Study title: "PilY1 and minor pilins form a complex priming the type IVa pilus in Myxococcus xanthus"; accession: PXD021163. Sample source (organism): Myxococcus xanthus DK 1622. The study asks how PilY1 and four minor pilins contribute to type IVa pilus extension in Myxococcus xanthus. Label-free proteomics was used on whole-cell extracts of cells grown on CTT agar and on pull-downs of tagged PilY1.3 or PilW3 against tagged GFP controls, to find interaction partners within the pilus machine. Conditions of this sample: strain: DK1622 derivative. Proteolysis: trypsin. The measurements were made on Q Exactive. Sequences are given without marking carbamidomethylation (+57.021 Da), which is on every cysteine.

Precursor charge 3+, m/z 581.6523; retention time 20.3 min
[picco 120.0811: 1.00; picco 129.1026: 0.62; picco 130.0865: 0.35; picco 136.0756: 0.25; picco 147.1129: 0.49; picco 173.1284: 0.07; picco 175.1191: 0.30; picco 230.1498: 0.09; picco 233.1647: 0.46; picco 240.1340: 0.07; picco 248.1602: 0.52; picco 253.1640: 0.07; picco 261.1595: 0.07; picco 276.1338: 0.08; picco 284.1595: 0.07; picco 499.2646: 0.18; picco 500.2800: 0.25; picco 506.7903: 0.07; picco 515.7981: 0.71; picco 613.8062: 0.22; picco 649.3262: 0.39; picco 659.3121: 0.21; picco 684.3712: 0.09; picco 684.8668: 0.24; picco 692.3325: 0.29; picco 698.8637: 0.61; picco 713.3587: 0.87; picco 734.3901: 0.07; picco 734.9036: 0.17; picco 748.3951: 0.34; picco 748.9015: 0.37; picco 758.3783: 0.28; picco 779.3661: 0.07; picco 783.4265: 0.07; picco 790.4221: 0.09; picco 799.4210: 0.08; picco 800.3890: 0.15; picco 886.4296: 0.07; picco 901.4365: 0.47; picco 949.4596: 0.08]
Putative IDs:
1) IRNDVDLREDAVVTK, 0.99
Modifications: none | Monoisotopic mass: 1741.9323 Da | Mass error: +1.6 ppm | Bonds covered: 7 of 14 | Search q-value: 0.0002 | Precursor neutral mass: 1741.935 Da | Stretches of unproven order: I1-D4, V5-D6, L7-D10
Peak annotations: 147.1129 is y1, 248.1602 is y2, 515.7981 is y9^2, 499.2646 is b4, 713.3587 is b6, 613.8062 is b10^2, 649.3262 is b11^2, 698.8637 is b12^2, 748.3951 is b13^2, 129.1026 is y1-18, 130.0865 is y1-17, 230.1498 is y2-18, 506.7903 is y9-18^2, 253.1640 is b2-17, 748.9015 is b13^2 13C